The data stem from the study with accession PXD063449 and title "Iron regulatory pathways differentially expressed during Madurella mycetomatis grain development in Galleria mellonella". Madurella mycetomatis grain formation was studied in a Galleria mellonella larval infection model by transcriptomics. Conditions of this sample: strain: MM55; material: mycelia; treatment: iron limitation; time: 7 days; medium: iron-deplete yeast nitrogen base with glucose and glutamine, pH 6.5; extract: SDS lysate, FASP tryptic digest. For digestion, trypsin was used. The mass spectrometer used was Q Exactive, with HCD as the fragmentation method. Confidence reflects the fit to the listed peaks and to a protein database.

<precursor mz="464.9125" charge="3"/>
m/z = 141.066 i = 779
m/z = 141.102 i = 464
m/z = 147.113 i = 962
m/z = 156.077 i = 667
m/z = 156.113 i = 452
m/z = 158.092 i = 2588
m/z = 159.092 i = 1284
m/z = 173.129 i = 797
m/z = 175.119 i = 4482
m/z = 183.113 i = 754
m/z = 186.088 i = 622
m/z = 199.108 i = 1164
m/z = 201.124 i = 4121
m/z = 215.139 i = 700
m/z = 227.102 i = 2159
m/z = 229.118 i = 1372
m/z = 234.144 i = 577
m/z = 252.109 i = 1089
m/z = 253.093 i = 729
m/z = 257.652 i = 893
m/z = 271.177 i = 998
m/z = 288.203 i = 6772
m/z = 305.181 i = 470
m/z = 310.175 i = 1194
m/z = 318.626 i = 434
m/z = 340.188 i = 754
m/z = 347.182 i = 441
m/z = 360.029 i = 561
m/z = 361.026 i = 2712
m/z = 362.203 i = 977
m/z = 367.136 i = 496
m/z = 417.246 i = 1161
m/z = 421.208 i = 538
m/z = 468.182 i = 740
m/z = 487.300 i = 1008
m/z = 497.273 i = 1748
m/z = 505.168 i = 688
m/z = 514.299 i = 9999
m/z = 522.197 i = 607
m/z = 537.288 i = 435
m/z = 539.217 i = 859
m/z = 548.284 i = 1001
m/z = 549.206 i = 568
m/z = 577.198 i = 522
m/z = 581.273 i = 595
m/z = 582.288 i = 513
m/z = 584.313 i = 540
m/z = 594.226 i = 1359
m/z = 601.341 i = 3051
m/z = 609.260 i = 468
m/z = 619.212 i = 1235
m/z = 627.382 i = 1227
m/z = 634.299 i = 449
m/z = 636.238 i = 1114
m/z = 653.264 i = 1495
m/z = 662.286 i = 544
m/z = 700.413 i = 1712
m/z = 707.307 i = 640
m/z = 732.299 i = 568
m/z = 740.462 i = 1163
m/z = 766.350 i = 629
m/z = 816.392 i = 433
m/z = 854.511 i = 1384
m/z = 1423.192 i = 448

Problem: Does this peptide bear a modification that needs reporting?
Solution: No, none to report.

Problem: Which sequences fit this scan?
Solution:
1. NATDHNLLPEIR (confident)

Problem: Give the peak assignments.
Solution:
a2: 158.092
y1: 175.119
b2: 186.088
PE-CO internal: 199.108
PE internal: 227.102
HN internal: 252.109
DH internal: 253.093
y4++: 257.652
y2-NH3: 271.177
y2: 288.203
b6-NH3++: 318.626
LPE internal: 340.188
DHN internal: 367.136
y3: 417.246
TDHN internal: 468.182
y4-NH3: 497.273
y4: 514.299
b5-NH3: 522.197
b5: 539.217
y5: 627.382
b6-NH3: 636.238
b6: 653.264
y6: 740.462
b7: 766.350
y7: 854.511

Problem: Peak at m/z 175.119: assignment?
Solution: Identity of m/z 175.119: y1 - the last residue (R), charge 1+.

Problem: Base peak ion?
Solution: m/z: 514.299 | Ion: y4 | Description: the last 4 residues (PEIR), charge 1+